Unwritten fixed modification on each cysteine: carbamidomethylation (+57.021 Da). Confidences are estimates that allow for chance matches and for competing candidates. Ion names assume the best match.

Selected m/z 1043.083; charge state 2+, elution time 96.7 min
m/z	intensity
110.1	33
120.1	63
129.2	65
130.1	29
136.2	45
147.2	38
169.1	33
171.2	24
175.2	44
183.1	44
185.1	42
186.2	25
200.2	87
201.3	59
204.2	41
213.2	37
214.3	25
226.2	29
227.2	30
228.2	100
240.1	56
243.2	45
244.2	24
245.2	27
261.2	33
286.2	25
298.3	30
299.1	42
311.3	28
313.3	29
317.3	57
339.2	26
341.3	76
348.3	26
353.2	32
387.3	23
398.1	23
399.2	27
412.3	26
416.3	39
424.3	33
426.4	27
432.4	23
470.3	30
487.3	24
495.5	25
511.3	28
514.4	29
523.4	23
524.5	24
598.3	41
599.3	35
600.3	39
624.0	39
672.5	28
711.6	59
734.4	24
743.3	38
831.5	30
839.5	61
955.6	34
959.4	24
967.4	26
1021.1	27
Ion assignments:
y1 +K: 147.2
y2 +G: 204.2
y3 +L: 317.3
y4 +V: 416.3
y5 +A: 487.3
y6 +L: 600.3
y9 +PAA: 839.5
b2 +NL: 228.2
b3 +I: 341.3
b4 +E: 470.3
b5 +K: 598.3
b6 +I: 711.6
b8 +ED: 955.6
b11++ +YQP: 672.5
y1-H2O: 129.2
y4-NH3: 399.2
a2: 200.2
a3: 313.3
immonium Y: 136.2
First choice: NLIEKIEDYQPAALAVLGK - 99%
PTMs: none
Monoisotopic mass: 2084.1518 Da
Explained intensity: 39%
Residues whose order the peaks leave open: N1-L2, E7-D8, Y9-Q10

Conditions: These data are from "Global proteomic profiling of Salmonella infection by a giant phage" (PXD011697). Sample details: organism: Salmonella enterica serovar Typhimurium; material: cells; medium: M9CA medium with glucose. Protein digestion was performed with trypsin. What were the spectra measured on? Orbitrap Fusion Lumos. Fragment masses are of low resolution, good to about 0.5 m/z.